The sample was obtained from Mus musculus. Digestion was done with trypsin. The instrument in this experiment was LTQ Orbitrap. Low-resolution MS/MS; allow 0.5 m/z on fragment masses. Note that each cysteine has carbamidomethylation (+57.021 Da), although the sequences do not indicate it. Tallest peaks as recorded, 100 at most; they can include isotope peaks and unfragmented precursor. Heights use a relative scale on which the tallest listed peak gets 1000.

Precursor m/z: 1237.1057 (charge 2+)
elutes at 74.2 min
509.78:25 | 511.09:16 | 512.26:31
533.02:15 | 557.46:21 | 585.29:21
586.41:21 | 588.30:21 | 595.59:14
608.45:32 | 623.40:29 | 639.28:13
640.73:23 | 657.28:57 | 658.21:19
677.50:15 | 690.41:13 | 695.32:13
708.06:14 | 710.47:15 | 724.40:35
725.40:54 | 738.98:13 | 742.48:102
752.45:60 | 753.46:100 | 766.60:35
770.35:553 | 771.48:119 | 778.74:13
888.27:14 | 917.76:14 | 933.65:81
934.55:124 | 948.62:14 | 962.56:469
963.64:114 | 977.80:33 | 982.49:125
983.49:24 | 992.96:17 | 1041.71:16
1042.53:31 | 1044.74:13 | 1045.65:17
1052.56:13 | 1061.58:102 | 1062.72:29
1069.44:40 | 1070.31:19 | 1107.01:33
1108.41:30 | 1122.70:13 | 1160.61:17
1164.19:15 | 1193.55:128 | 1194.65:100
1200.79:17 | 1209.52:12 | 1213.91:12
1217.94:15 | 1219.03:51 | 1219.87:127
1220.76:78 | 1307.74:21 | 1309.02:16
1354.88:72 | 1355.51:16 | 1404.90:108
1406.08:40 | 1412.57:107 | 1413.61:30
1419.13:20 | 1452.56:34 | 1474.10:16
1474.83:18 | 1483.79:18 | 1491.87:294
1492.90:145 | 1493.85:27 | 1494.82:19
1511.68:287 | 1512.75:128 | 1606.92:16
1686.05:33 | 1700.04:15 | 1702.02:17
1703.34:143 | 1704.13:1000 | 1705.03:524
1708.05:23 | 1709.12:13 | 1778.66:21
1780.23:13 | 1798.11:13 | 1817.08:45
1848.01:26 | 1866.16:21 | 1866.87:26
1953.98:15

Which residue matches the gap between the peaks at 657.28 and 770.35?
A gap of 113.07 fits leucine or isoleucine (L/I), residue mass 113.08.

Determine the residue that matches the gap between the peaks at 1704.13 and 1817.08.
The observed gap, 112.95, agrees with the residue mass of leucine or isoleucine (L/I), 113.08.

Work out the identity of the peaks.
- y_6, 608.45
- b_5, 657.28
- b_5 isotope, 658.21
- a_6, 742.48
- b_6-H2O, 752.45
- b_6-NH3, 753.46
- y_8, 766.60
- b_6, 770.35
- b_6 isotope, 771.48
- b_17(2+), 933.65
- y_10, 962.56
- y_10 isotope, 963.64
- y_19(2+), 977.80
- b_8, 982.49
- b_8 isotope, 983.49
- y_11, 1061.58
- y_11 isotope, 1062.72
- b_9, 1069.44
- b_9 isotope, 1070.31
- y_13, 1307.74
- y_14, 1404.90
- y_14 isotope, 1406.08
- b_12, 1412.57
- b_12 isotope, 1413.61
- y_15, 1491.87
- y_15 isotope, 1492.90
- b_13, 1511.68
- b_13 isotope, 1512.75
- y_17-H2O, 1686.05
- y_17, 1704.13
- y_17 isotope, 1705.03
- b_15, 1708.05
- b_15 isotope, 1709.12
- y_18, 1817.08
- b_17-H2O, 1848.01
- b_17, 1866.16

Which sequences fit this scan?
FNEEHIPDSPFVVPVASPSGDAR[Label:13C(6)]
Reliability: high, 99%
Other possibilities: none close

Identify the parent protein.
Filamin-A (Flna, Q8BTM8), residues 2311 to 2333.

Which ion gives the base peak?
At m/z 1704.13: y_17, corresponding to the last 17 residues (PDSPFVVPVASPSGDAR), charge 1+.

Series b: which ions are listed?
b5, b6, b8, b9, b12, b13, b15 and b17.

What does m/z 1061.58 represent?
The signal at m/z 1061.58 corresponds to y_11, namely the last 11 residues (VPVASPSGDAR), charge 1+.